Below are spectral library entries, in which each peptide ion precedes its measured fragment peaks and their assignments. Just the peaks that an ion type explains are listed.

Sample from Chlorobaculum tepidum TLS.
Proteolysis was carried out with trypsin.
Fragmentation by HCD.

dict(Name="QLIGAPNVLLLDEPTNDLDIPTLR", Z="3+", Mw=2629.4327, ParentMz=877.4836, peaks={181.10: (49, "internal PT-H2O"), 185.16: (391, "internal VL-CO"), 197.13: (73, "internal TL-H2O"), 199.11: (126, "internal PT"), 199.18: (108, "internal LI-CO"), 201.12: (73, "internal LD-CO"), 212.10: (207, "internal PN"), 213.16: (172, "internal VL"), 214.12: (48, "internal NV"), 214.15: (102, "a2"), 215.14: (65, "internal TL"), 227.10: (82, "internal EP"), 227.18: (62, "internal LI"), 229.12: (96, "internal LD"), 242.15: (129, "b2"), 245.08: (90, "internal DE"), 288.20: (56, "y2"), 311.17: (220, "internal PNV"), 326.17: (60, "internal DIP"), 328.15: (46, "internal EPT"), 338.21: (75, "b3-NH3"), 343.16: (54, "internal NDL"), 355.23: (82, "b3"), 358.16: (65, "internal LDE"), 395.23: (131, "b4-NH3"), 424.26: (143, "internal PNVL"), 428.18: (149, "internal PTND"), 455.29: (46, "a5"), 465.28: (57, "b5-H2O"), 466.27: (70, "b5-NH3"), 469.28: (103, "y4-NH3"), 483.29: (62, "b5"), 486.30: (999, "y4"), 537.34: (79, "internal PNVLL"), 599.39: (638, "y5"), 619.32: (53, "y11-NH3++"), 627.84: (48, "y11++"), 656.29: (169, "internal PTNDLD"), 676.38: (54, "b7-H2O"), 694.39: (235, "b7"), 714.41: (232, "y6"), 775.45: (101, "b8-H2O"), 776.43: (136, "b8-NH3"), 793.45: (263, "b8"), 827.50: (263, "y7"), 888.53: (106, "b9-H2O"), 889.52: (66, "b9-NH3"), 906.54: (137, "b9"), 942.52: (96, "y8"), 1019.62: (80, "b10"), 1056.57: (197, "y9"), 1157.62: (110, "y10"), 1254.67: (728, "y11"), 1365.69: (69, "y12-H2O"), 1383.71: (108, "y12"), 1498.73: (161, "y13"), 1611.82: (82, "y14")})
Probability correct: 0.99

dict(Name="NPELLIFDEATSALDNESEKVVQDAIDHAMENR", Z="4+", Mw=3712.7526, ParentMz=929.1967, peaks={184.11: (70, "a2"), 185.13: (51, "internal AL"), 195.08: (400, "b2-NH3"), 199.11: (73, "internal PE-CO"), 199.18: (187, "internal LL-CO"), 201.09: (67, "internal EA"), 212.10: (652, "b2"), 217.08: (86, "internal ES"), 227.10: (275, "internal PE"), 227.18: (189, "internal LL"), 235.11: (78, "internal FD-CO"), 243.13: (145, "internal EL"), 244.09: (123, "internal NE"), 245.08: (186, "internal DE"), 258.14: (63, "internal EK"), 263.10: (285, "internal FD"), 289.16: (194, "y2"), 316.11: (198, "internal DEA"), 323.13: (98, "b3-H2O"), 324.12: (370, "b3-NH3"), 340.19: (419, "internal PEL"), 341.15: (562, "b3"), 376.19: (92, "internal IFD"), 392.15: (211, "internal FDE"), 417.16: (64, "internal DEAT"), 418.20: (86, "y3"), 426.23: (90, "a4"), 436.22: (72, "b4-H2O"), 437.20: (308, "b4-NH3"), 453.27: (154, "internal PELL"), 454.23: (545, "b4"), 463.18: (94, "internal FDEA"), 539.32: (100, "a5"), 549.25: (181, "y4"), 550.29: (228, "b5-NH3"), 566.35: (86, "internal PELLI"), 567.31: (388, "b5"), 620.28: (257, "y5"), 680.40: (112, "b6"), 757.34: (999, "y6"), 813.41: (86, "y14++"), 872.37: (388, "y7"), 912.93: (70, "y16-NH3++"), 985.45: (179, "y8"), 1042.99: (177, "y18++"), 1056.49: (389, "y9"), 1100.51: (144, "y19++"), 1157.04: (157, "y20++"), 1157.54: (259, "y20++ 13C"), 1171.52: (290, "y10"), 1192.56: (158, "y21++"), 1227.57: (82, "y22-NH3++"), 1236.07: (142, "y22++"), 1282.54: (200, "y11-NH3"), 1286.60: (126, "y23++"), 1287.10: (278, "y23++ 13C"), 1299.57: (346, "y11"), 1398.64: (431, "y12"), 1497.71: (209, "y13"), 1498.71: (211, "y13 13C"), 1625.81: (102, "y14")})
Probability correct: 0.99